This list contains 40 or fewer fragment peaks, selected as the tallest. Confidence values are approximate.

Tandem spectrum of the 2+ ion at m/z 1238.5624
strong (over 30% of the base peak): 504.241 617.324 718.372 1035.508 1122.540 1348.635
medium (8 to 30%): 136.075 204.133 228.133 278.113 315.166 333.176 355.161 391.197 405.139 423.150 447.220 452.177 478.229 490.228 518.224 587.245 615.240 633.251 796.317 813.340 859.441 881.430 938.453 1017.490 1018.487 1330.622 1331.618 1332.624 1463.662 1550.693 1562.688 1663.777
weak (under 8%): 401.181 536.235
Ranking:
- N(+0.98)GYSLNYLSDPESPGYTLGNEGK - firm, 98%
Precursor mass error: +1.0 ppm
Matched intensity: 89%
Backbone bonds with an ion: 16 of 22
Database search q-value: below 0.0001
Marked peaks:
| m/z | ion |
|---|---|
| 136.08 | immonium Y |
| 204.13 | y2 |
| 228.13 | internal-LN |
| 278.11 | internal-NY |
| 315.17 | y3-H2O |
| 333.18 | y3 |
| 391.20 | internal-LNY |
| 405.14 | b4-H2O |
| 423.15 | b4 |
| 447.22 | y4 |
| 478.23 | internal-YSLN |
| 504.24 | y5 |
| 518.22 | b5-H2O |
| 536.24 | b5 |
| 617.32 | y6 |
| 633.25 | b6-NH3 |
| 718.37 | y7 |
| 796.32 | b7-NH3 |
| 813.34 | b7 |
| 881.43 | y8 |
| 938.45 | y9 |
| 1017.49 | y10-H2O |
| 1018.49 | y10-NH3 |
| 1035.51 | y10 |
| 1122.54 | y11 |
| 1330.62 | y13-H2O |
| 1331.62 | y13-NH3 |
| 1332.62 | y13-NH3 isotope |
| 1348.64 | y13 |
| 1463.66 | y14 |
| 1550.69 | y15 |
| 1663.78 | y16 |

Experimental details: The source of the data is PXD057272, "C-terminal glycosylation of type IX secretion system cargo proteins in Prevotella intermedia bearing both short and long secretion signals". Sample source (organism): Prevotella intermedia ATCC 25611 = DSM 20706. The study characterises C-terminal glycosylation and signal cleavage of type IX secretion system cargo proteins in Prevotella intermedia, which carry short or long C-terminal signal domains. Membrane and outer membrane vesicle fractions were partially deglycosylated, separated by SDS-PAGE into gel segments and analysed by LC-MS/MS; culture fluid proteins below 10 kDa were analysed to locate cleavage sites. Experimental condition: strain: ATCC 25611; medium: brain-heart infusion and tryptic soy broth with hemin, vitamin K and cysteine; time: 24 h growth. The peptides come from proteins digested with trypsin. Spectra were acquired on Orbitrap Fusion Lumos.